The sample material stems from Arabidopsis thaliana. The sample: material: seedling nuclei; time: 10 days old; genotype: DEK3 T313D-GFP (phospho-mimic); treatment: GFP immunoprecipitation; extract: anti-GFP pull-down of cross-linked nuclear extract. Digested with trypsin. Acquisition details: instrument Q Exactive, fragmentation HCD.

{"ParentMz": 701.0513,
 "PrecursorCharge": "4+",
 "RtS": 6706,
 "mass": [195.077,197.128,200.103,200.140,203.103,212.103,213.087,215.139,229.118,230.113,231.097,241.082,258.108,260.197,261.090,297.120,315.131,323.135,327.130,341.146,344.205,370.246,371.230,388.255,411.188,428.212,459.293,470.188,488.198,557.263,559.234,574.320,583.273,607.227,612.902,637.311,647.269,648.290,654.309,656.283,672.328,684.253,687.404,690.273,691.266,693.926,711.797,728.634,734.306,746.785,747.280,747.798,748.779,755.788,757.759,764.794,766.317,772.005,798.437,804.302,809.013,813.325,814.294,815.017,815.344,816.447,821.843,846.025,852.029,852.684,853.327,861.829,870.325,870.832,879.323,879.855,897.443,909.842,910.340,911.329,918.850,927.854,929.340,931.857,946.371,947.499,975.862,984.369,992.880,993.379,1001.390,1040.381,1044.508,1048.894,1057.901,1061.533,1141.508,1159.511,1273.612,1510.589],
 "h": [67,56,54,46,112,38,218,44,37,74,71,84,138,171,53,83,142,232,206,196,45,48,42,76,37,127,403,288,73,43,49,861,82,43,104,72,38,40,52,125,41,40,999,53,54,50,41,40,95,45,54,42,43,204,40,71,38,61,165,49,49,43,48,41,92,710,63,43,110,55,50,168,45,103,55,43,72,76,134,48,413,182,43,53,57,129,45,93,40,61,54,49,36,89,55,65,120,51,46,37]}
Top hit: ETQELAKDEDMAEPDNMEIDAQIK plus a calcium ion in place of two protons (+37.947 Da), site not determined, probability 0.90
Observed mass: 2800.176 Da
Assigned peaks: 200.103 -> AQ internal, 200.140 -> AK internal, 203.103 -> a2, 212.103 -> TQ-H2O internal, 213.087 -> b2-H2O, 229.118 -> ID internal, 230.113 -> TQ internal, 231.097 -> b2, 258.108 -> QE internal, 260.197 -> y2, 261.090 -> ME internal, 315.131 -> DAQ internal, 327.130 -> PDN internal, 341.146 -> b3-H2O, 344.205 -> y6²⁺, 370.246 -> y3-H2O, 371.230 -> y3-NH3, 388.255 -> y3, 428.212 -> IDAQ internal, 459.293 -> y4, 470.188 -> b4-H2O, 488.198 -> b4, 574.320 -> y5, 583.273 -> b5-H2O, 637.311 -> y11²⁺, 654.309 -> b6-H2O, 687.404 -> y6, 711.797 -> y12-H2O²⁺, 734.306 -> y19³⁺, 755.788 -> b13-H2O²⁺, 764.794 -> b13²⁺, 772.005 -> y20³⁺, 798.437 -> y7-H2O, 813.325 -> b14²⁺, 815.017 -> y21³⁺, 815.344 -> y21³⁺ isotope, 816.447 -> y7, 821.843 -> y14²⁺, 861.829 -> b15-H2O²⁺, 870.832 -> b15²⁺, 918.850 -> b16-H2O²⁺, 927.854 -> b16²⁺, 984.369 -> b17-H2O²⁺, 992.880 -> y17-NH3²⁺, 993.379 -> b17²⁺, 1001.390 -> y17²⁺, 1044.508 -> y9-NH3, 1048.894 -> b18-H2O²⁺, 1057.901 -> b18²⁺, 1061.533 -> y9, 1141.508 -> b10-H2O, 1159.511 -> b10, 1273.612 -> y11